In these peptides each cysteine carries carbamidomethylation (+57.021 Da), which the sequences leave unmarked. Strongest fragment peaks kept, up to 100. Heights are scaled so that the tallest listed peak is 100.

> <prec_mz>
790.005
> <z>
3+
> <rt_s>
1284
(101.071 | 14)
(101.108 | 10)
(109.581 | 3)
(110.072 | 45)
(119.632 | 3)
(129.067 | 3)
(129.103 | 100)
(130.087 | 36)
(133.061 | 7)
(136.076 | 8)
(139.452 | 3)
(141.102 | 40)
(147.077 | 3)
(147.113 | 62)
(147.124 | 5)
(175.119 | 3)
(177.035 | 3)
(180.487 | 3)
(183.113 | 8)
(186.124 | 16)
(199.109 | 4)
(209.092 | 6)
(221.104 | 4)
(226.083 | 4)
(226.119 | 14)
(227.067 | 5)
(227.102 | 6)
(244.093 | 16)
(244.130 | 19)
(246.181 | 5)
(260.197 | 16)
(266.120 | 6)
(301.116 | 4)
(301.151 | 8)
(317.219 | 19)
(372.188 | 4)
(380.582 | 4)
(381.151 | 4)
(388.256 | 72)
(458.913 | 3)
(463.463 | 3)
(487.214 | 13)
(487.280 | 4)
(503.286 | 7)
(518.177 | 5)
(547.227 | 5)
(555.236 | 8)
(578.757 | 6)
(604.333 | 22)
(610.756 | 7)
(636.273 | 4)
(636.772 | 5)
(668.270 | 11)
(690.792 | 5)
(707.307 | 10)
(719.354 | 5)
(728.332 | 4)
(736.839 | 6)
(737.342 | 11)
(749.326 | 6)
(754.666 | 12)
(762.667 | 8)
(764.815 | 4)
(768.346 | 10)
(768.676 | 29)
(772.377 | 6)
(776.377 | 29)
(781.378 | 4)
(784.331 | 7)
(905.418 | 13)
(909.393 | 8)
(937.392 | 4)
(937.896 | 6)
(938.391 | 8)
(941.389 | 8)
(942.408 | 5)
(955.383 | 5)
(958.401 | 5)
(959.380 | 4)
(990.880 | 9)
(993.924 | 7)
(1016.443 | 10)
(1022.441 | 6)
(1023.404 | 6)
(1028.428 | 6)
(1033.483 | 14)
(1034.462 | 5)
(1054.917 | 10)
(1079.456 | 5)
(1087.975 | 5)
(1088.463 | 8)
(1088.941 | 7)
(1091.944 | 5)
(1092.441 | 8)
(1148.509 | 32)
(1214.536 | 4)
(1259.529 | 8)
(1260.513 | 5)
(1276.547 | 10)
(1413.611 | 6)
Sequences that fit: unassigned

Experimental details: The sample originates from Homo sapiens. Sample conditions: material: recombinant tau 0N4R protein; genotype: wild type tau; treatment: PKA then GSK-3beta phosphorylation. Proteolytic enzyme: trypsin. Spectrometer: Q Exactive.